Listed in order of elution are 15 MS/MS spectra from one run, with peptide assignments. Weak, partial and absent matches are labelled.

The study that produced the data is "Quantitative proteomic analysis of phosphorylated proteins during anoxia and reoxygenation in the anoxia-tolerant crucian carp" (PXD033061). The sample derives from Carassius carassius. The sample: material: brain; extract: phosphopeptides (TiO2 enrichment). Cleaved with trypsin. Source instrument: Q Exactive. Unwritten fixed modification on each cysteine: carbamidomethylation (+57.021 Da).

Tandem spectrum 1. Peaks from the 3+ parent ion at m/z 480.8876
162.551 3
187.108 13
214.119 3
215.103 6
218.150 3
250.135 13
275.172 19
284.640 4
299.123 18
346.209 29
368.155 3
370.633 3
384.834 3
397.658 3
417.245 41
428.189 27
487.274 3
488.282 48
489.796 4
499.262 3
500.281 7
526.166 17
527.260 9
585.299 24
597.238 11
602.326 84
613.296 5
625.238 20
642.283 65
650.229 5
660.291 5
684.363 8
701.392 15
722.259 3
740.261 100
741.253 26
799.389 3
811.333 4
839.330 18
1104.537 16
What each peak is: 218.150 (y2 +AK), 275.172 (y3 +G), 346.209 (y4 +A), 417.245 (y5 +A), 488.282 (y6 +A), 602.326 (y7 +N), 701.392 (y8 +V), 526.166 (b4), 625.238 (b5 +V), 740.261 (b6 +D), 370.633 (b6^2), 839.330 (b7 +V), 585.299 (y7-NH3), 684.363 (y8-NH3), 799.389 (y9-NH3), 428.189 (b4-H3PO4), 527.260 (b5-H3PO4), 642.283 (b6-H3PO4), 597.238 (a5), 811.333 (a7), 187.108 (internal DV-CO), 214.119 (internal VN), 215.103 (internal DV)
Top candidate: SRS(+79.97)DVDVNAAAGAK, probability 55% or S(+79.97)RSDVDVNAAAGAK, probability 45%
The site of the modification is ambiguous.
Precursor neutral mass: 1439.641 Da

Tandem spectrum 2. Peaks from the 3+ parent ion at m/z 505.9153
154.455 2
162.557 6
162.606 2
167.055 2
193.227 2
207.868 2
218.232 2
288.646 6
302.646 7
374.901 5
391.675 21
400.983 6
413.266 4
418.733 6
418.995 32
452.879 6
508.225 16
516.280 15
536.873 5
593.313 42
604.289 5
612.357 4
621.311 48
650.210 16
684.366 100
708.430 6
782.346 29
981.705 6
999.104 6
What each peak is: 782.346 (y8), 391.675 (y8^2), 508.225 (b5), 621.311 (b6 +I), 516.280 (y6-H3PO4), 684.366 (y8-H3PO4), 604.289 (b6-NH3), 302.646 (b6-NH3^2), 593.313 (a6)
Top candidate: GAHQNIIPAS(+79.97)TGAAK, probability 55% or GAHQNIIPAST(+79.97)GAAK, probability 35%
The site of the modification is ambiguous.
Precursor neutral mass: 1514.724 Da

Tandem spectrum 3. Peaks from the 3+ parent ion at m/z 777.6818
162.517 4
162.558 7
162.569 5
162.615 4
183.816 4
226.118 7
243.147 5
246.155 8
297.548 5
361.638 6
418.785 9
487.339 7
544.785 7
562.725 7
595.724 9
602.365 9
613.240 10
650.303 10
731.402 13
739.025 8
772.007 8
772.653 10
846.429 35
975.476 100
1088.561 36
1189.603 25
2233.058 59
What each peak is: 246.155 (y2 +AR), 487.339 (y4 +IK), 602.365 (y5 +D), 731.402 (y6 +E), 846.429 (y7 +D), 975.476 (y8 +E), 1088.561 (y9 +I), 544.785 (y9^2), 1189.603 (y10 +T), 243.147 (b2 +NK), 226.118 (b2-NH3), 562.725 (b10-H2O^2), 613.240 (b11-H2O^2), 772.007 (p-NH3^3)
Top candidate: NKES(+79.97)TESANTTIEDEDIKAR, probability 30% or NKES(+79.97)TESANTTIEDEDLKAR, probability 30% or NKESTES(+79.97)ANTTIEDEDIKAR, probability 20% or NKEST(+79.97)ESANTTIEDEDIKAR, probability 10%
Precursor neutral mass: 2330.024 Da

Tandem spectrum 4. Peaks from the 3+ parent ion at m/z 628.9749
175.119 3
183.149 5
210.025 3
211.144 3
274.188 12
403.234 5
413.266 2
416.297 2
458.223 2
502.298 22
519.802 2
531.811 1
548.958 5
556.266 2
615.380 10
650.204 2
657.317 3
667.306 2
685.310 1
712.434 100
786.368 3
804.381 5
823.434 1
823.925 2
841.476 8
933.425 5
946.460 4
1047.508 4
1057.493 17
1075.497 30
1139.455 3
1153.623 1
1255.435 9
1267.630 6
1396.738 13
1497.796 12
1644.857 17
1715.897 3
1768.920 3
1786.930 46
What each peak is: 175.119 (y1 +R), 274.188 (y2 +V), 502.298 (y4 +VE), 615.380 (y5 +I), 712.434 (y6 +P), 841.476 (y7 +E), 519.802 (y9-H3PO4^2), 1153.623 (y10-H3PO4), 1396.738 (y12-H3PO4), 1497.796 (y13-H3PO4), 1644.857 (y14-H3PO4), 1715.897 (y15-H3PO4), 946.460 (b9-H3PO4), 1075.497 (b10-H3PO4), 183.149 (internal PI-CO), 211.144 (internal PI)
Top candidate: AAFTKDDS(+79.97)KEPIVEVR, probability 98%
Mass error: -0.1 ppm
Bond coverage: 6 of 15
Protein match: Neural cell adhesion molecule 1-like isoform X1 (LOC113038587, A0A6P6IZU5)
Location: 807-822
Precursor neutral mass: 1883.903 Da

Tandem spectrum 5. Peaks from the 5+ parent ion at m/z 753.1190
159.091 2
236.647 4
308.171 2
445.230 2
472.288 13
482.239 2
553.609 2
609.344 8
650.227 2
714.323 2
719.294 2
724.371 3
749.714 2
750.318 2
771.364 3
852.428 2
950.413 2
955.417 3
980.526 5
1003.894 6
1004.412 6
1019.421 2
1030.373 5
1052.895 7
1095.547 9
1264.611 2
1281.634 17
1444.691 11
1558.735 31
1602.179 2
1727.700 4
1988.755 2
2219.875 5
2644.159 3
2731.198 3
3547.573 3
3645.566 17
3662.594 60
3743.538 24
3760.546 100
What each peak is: 472.288 (y4), 236.647 (y4^2), 609.344 (y5 +H), 724.371 (y6 +D), 852.428 (y7 +Q), 980.526 (y8 +K), 1095.547 (y9 +D), 1281.634 (y10 +W), 1444.691 (y11 +Y), 482.239 (y11^3), 1558.735 (y12 +N), 1727.700 (y28^2), 308.171 (b3 +IGH), 445.230 (b4 +H), 1264.611 (y10-NH3), 771.364 (y12-NH3^2), 1019.421 (b10-H3PO4), 1003.894 (b18-H3PO4^2), 2219.875 (b20-H3PO4), 749.714 (p-NH3^5), 159.091 (imm W)
Top candidate: IGHHS(+79.97)TSDDSS(+79.97)AYRSVDEVNYWDKQDHPISR, probability 15% or IGHHS(+79.97)TSDDSSAYRS(+79.97)VDEVNYWDKQDHPISR, probability 15% or IGHHSTS(+79.97)DDSS(+79.97)AYRSVDEVNYWDKQDHPISR, probability 10% or IGHHSTS(+79.97)DDSSAYRS(+79.97)VDEVNYWDKQDHPISR, probability 10% or anything else, probability 50%
The site of the modification is ambiguous.
Precursor neutral mass: 3760.559 Da

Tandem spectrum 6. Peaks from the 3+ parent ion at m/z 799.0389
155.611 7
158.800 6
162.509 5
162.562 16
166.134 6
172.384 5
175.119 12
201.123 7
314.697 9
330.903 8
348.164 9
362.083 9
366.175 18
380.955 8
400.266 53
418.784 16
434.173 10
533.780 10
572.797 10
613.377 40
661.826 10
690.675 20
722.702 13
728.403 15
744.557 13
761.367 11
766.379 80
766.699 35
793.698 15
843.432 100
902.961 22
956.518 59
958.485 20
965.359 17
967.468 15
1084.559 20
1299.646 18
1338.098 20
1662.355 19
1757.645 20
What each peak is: 175.119 (y1 +R), 400.266 (y3 +PK), 613.377 (y5 +NV), 728.403 (y6 +D), 843.432 (y7 +D), 956.518 (y8 +I), 1084.559 (y9 +Q), 1299.646 (y12 +SGA), 366.175 (b3 +DLH), 533.780 (y9-H2O^2), 348.164 (b3-H2O), 965.359 (b8-H2O), 201.123 (a2), 766.379 (p-H3PO4^3)
Top candidate: DLHES(+79.97)SFSLSGAQIDDNVPKR, probability 30% or DLHESS(+79.97)FSLSGAQIDDNVPKR, probability 30% or DLHESSFS(+79.97)LSGAQIDDNVPKR, probability 25% or DLHESSFSLS(+79.97)GAQIDDNVPKR, probability 5%
The site of the modification is ambiguous.
Protein match: Dihydropyrimidinase-related protein 5-like (LOC113102586, A0A6P6PLI5)
Location: 527-547
Precursor neutral mass: 2394.095 Da

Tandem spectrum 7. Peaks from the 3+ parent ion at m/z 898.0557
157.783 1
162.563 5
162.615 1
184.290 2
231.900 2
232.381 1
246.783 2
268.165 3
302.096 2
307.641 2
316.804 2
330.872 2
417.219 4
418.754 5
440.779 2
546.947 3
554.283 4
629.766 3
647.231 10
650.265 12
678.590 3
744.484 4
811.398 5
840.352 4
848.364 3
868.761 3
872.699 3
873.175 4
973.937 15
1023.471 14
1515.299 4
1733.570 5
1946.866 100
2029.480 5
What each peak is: 417.219 (y4), 554.283 (y5 +H), 840.352 (y16^2), 1946.866 (y19 +PGL), 973.937 (y19^2), 1023.471 (y20^2 +V), 302.096 (b3 +DGE), 647.231 (b6 +DMV), 268.165 (internal PGL)
Top candidate: DGEDMVVPGLYACGEAGCASVHGANR, probability 60% or anything else, probability 40%
Precursor neutral mass: 2691.145 Da

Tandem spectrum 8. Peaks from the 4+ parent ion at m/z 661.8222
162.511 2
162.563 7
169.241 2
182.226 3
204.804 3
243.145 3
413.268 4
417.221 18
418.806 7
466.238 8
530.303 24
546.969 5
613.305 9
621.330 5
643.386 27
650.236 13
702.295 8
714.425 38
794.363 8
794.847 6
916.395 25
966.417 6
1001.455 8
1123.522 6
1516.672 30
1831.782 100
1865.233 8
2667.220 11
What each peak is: 417.221 (y3 +NQR), 530.303 (y4 +L), 643.386 (y5 +L), 714.425 (y6 +A), 702.295 (b11^2), 1516.672 (b12 +L), 794.363 (b13^2 +A), 1831.782 (b15 +ED), 916.395 (b15^2), 1001.455 (b17^2 +VA)
Top candidate: DRDQM(+15.99)QVERDNLAEDVALLNQR, probability 90%
Mass error: -2.8 ppm
Bond coverage: 8 of 21
Precursor neutral mass: 2643.260 Da

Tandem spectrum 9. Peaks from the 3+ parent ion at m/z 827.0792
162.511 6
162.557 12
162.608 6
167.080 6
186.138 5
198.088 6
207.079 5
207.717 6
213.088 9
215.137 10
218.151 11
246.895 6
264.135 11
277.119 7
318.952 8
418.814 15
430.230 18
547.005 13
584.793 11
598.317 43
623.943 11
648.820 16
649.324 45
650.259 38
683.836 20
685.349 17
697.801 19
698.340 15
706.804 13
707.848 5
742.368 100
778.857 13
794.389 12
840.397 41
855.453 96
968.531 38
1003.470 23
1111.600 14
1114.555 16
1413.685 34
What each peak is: 218.151 (y2 +AK), 430.230 (y4 +PD), 598.317 (y6 +PA), 685.349 (y7 +S), 742.368 (y8 +G), 855.453 (y9 +L), 968.531 (y10 +I), 706.804 (b12^2), 697.801 (b12-H2O^2), 1413.685 (b13-H3PO4), 215.137 (a2), 213.088 (internal PD), 277.119 (internal FE)
Top candidate: ELDKRAS(+79.97)GQAFEVILGSPAPDAK, probability 90%
Mass error: +0.1 ppm
Bond coverage: 8 of 22
Protein match: Stathmin (LOC113119140, A0A6P6RFC1)
Location: 40-62
Precursor neutral mass: 2478.216 Da

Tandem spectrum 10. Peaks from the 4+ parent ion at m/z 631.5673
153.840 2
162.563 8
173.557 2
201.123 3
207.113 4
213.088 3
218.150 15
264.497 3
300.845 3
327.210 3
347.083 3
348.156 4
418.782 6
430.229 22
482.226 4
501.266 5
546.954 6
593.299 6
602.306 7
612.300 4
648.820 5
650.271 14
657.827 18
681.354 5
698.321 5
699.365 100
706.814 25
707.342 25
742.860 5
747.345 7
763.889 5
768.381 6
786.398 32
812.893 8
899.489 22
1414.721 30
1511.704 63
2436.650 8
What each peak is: 218.150 (y2 +AK), 430.229 (y4 +PD), 501.266 (y5 +A), 602.306 (y6 +T), 699.365 (y7 +P), 786.398 (y8 +S), 899.489 (y9 +L), 706.814 (b12^2), 1511.704 (b13 +V), 812.893 (b14^2 +I), 201.123 (y2-NH3), 681.354 (y7-H2O), 768.381 (y8-H2O), 593.299 (b11-H3PO4^2), 657.827 (b12-H3PO4^2), 747.345 (b13-H2O^2), 763.889 (b14-H3PO4^2), 213.088 (internal PD), 348.156 (internal AFE), 482.226 (internal PTAPD)
Top candidate: ELDKRAS(+79.97)GQAFEVILSPTAPDAK, probability 90%
Mass error: -0.7 ppm
Bond coverage: 9 of 22
Protein match: Stathmin (LOC113059196, A0A6P6LFD2)
Location: 11-33
Precursor neutral mass: 2522.240 Da

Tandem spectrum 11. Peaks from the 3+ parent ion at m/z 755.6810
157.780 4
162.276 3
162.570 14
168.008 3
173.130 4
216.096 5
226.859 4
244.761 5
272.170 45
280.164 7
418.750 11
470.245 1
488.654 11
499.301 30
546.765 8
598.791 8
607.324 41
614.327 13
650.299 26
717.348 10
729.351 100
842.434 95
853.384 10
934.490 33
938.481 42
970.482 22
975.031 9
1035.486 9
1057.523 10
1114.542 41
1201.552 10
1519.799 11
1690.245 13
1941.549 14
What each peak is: 272.170 (y2 +PR), 499.301 (y4 +NI), 614.327 (y5 +D), 729.351 (y6 +D), 842.434 (y7 +I), 970.482 (y8 +Q), 1057.523 (y9 +S), 1114.542 (y10 +G), 853.384 (b8-H3PO4), 216.096 (internal QS)
Top candidate: NLHQSGFS(+79.97)LSGSQIDDNIPR, probability 50% or NLHQS(+79.97)GFSLSGSQIDDNIPR, probability 30% or NLHQSGFSLS(+79.97)GSQIDDNIPR, probability 10%
The site of the modification is ambiguous.
Protein match: Dihydropyrimidinase-related protein 2 (LOC113109711, A0A6P6Q720)
Location: 604-623
Precursor neutral mass: 2264.021 Da

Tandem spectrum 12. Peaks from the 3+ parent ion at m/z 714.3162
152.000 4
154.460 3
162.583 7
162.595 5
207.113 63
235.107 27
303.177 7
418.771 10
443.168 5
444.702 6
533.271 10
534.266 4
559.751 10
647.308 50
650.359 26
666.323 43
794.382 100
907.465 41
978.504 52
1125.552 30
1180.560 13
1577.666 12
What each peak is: 303.177 (y2 +QR), 533.271 (y4 +TE), 647.308 (y5 +N), 794.382 (y6 +F), 907.465 (y7 +I), 978.504 (y8 +A), 1125.552 (y9 +F), 235.107 (b2 +SF), 443.168 (b7^2), 207.113 (a2)
Top candidate: SFMS(+79.97)SKHMFAIFNTEQR, probability 50% or SFMSS(+79.97)KHMFAIFNTEQR, probability 45%
The site of the modification is ambiguous.
Precursor neutral mass: 2139.927 Da

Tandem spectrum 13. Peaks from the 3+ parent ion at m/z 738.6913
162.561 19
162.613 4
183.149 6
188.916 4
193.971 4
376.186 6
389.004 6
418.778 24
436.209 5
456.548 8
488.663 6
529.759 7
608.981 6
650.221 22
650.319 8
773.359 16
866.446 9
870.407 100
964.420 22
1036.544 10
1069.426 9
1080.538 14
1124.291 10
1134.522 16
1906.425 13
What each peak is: 773.359 (y6), 870.407 (y7 +P), 1080.538 (y9 +PL), 964.420 (b8), 1134.522 (b10 +LG), 866.446 (b8-H3PO4), 1036.544 (b10-H3PO4)
Top candidate: RVS(+79.97)LDPTDLGPLPPGWEER, probability 45% or RVSLDPT(+79.97)DLGPLPPGWEER, probability 15% or anything else, probability 40%
The site of the modification is ambiguous.
Precursor neutral mass: 2213.052 Da

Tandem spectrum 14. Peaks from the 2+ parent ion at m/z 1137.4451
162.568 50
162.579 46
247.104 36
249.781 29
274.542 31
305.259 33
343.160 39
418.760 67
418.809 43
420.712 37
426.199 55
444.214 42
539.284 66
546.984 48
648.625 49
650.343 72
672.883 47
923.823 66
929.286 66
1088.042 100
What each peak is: 247.104 (y2 +NN), 343.160 (b3 +DNL), 444.214 (b4 +T), 426.199 (b4-H2O), 539.284 (b5-H2O)
Top candidate: DNLTLWTSDQQDS(+79.97)EAGDANN, probability 35% or DNLTLWTS(+79.97)DQQDSEAGDANN, probability 15% or DNLTLWT(+79.97)SDQQDSEAGDANN, probability 10% or anything else, probability 40%
The site of the modification is ambiguous.
Precursor neutral mass: 2272.876 Da

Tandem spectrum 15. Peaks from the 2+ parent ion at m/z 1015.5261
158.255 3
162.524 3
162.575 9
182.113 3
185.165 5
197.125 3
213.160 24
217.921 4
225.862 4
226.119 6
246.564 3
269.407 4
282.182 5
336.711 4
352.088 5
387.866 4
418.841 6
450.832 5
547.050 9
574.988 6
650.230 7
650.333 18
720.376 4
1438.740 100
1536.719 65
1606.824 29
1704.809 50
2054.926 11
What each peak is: 1536.719 (y13), 1704.809 (y15 +PA), 213.160 (b2 +LV), 1438.740 (y13-H3PO4), 1606.824 (y15-H3PO4), 185.165 (a2), 226.119 (internal PQ), 282.182 (internal LPA)
Top candidate: LVLPAPQIS(+79.97)DAELEEVVK, probability 60% or anything else, probability 40%
Precursor neutral mass: 2029.038 Da